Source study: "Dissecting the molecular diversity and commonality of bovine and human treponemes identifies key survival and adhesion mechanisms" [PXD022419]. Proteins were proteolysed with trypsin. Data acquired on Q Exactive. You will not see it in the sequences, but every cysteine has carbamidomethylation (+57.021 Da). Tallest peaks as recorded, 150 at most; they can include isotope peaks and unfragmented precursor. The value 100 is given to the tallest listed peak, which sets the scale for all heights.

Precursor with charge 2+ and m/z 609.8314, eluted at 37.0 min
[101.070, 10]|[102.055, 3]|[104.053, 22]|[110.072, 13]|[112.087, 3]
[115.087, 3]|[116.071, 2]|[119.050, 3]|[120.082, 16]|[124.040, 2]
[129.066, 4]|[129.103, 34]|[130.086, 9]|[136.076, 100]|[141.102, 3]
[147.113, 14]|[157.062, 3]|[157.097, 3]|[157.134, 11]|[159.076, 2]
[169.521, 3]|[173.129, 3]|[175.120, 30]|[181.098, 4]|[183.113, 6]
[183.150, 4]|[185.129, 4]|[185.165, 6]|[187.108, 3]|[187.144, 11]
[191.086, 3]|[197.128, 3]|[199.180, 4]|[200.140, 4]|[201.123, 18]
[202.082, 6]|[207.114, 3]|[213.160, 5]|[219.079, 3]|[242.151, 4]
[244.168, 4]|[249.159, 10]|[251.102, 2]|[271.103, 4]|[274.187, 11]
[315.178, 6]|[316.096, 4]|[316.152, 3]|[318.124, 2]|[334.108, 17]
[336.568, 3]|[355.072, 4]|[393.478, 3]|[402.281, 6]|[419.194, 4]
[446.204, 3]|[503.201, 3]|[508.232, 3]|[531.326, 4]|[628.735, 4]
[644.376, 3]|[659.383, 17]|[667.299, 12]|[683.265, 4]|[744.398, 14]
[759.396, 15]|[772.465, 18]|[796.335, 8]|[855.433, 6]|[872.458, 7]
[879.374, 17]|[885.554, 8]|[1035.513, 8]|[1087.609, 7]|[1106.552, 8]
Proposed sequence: MSDILQEVRK (prob. 0.99)
Formula: C51H91N15O17S
Theoretical neutral mass: 1217.6438 Da
Bonds covered: 8 of 9
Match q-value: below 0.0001
Protein match: Peptidase M20 dimerisation domain-containing protein (HMPREF9195_00458, A0AA87TFN8)
Location: 221-230
Residues the ladder does not order: V8-R9
Marked peaks: 147.113 (y1+), 402.281 (y3+), 531.326 (y4+), 659.383 (y5+), 772.465 (y6+), 885.554 (y7+), 1087.609 (y9+), 219.079 (b2+), 334.108 (b3+), 129.103 (y1-H2O+), 130.086 (y1-NH3+), 316.096 (b3-H2O+), 191.086 (a2+), 316.152 (internal SDI), 101.070 (imm(Q)), 102.055 (imm(E)), 104.053 (imm(M)), 112.087 (imm(R-NH3))